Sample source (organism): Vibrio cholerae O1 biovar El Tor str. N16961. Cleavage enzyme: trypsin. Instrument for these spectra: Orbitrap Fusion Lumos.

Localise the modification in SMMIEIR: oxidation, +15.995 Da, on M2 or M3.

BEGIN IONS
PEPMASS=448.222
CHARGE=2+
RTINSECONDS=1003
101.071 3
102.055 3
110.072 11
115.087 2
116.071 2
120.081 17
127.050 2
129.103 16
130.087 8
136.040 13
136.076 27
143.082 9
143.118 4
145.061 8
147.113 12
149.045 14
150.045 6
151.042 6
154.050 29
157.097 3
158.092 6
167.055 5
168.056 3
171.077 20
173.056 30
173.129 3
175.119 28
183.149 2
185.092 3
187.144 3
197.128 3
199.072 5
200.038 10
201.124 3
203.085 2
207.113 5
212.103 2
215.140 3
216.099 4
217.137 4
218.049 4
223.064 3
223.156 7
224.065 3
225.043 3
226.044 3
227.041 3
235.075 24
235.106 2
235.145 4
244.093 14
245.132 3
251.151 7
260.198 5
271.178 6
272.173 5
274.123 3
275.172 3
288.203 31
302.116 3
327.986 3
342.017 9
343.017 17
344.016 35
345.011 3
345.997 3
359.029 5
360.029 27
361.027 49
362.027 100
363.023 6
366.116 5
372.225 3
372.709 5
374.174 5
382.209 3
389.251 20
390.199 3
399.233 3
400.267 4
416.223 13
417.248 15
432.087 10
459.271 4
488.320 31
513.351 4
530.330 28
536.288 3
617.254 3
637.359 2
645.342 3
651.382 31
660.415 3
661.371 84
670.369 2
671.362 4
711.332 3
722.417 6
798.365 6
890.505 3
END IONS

The modification is placed on M2, which gives SM[+15.9949]MIEIR. Placement on M2 fits b2 at 235.075 and y5 at 661.371; placement on M3 does not.

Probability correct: 0.99
Peak annotations:
| m/z | ion |
|---|---|
| 102.055 | immonium E |
| 158.092 | y1-NH3 |
| 171.077 | b2-CH4SO |
| 175.119 | y1 |
| 235.075 | b2 |
| 271.178 | y2-NH3 |
| 288.203 | y2 |
| 302.116 | b3-CH4SO |
| 366.116 | b3 |
| 374.174 | internal MIE |
| 399.233 | y3-H2O |
| 416.223 | prec-CH4SO²⁺ |
| 417.248 | y3 |
| 530.330 | y4 |
| 661.371 | y5 |
Probable co-eluting peptide: DGAYVTLR/2 at m/z 447.74, with b2 173.056, b3 244.093, y3 389.251, y4 488.320, y5 651.382, y6 722.417